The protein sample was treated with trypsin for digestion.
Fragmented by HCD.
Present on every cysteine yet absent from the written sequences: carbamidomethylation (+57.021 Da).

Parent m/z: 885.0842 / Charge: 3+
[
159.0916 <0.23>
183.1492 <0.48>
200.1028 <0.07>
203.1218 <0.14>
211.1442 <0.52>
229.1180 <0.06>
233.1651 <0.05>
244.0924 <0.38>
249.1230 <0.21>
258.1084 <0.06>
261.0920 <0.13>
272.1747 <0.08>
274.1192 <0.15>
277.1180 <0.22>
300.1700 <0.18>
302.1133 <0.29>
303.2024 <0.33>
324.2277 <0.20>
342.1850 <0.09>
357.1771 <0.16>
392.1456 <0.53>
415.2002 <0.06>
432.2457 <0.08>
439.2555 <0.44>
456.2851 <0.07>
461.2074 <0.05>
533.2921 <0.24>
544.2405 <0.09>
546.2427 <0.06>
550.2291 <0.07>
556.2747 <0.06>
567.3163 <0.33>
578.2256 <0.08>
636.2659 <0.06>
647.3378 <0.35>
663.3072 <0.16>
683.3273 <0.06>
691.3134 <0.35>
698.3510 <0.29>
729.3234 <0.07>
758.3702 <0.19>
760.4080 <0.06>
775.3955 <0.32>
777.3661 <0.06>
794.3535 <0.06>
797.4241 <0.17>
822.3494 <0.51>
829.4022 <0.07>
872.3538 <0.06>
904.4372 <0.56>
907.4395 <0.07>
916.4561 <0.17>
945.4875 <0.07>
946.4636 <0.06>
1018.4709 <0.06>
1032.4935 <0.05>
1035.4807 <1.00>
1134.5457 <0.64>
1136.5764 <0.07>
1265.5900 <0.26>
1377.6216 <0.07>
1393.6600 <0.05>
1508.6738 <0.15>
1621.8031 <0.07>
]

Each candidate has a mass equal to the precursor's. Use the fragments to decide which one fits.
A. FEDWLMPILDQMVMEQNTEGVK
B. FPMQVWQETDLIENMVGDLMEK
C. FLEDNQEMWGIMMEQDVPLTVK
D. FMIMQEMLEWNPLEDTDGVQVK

FEDWLMPILDQMVMEQNTEGVK, listed as A. Matched b and y ions per candidate: 18 for A, 0 for B, 0 for C and 0 for D.

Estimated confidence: 0.99
Peak identities: y9 (1035.4807), y10 (1134.5457), y8 (904.4372), b3 (392.1456), internal PI (211.1442), b6 (822.3494), internal PI-CO (183.1492), internal PILD (439.2555), internal DQ (244.0924), b5 (691.3134), y6 (647.3378), y3 (303.2024), internal PILDQ (567.3163), y7 (775.3955), internal PILDQM (698.3510), internal DW (302.1133), y11 (1265.5900), y5 (533.2921), imm. W (159.0916), b2 (277.1180), a2 (249.1230), internal PIL (324.2277), y7-NH3 (758.3702), internal WL (300.1700), y16²⁺ (916.4561), internal LDQ (357.1771), y13 (1508.6738), internal DW-CO (274.1192), internal ME (261.0920), internal LMP (342.1850), internal EDWL (544.2405), internal WL-CO (272.1747), y4 (432.2457), b4 (578.2256), a4 (550.2291), y16-H2O²⁺ (907.4395), internal LD (229.1180), internal DWL (415.2002), a6 (794.3535), internal DWLM (546.2427), internal EQ (258.1084), y12 (1393.6600), b8 (1032.4935)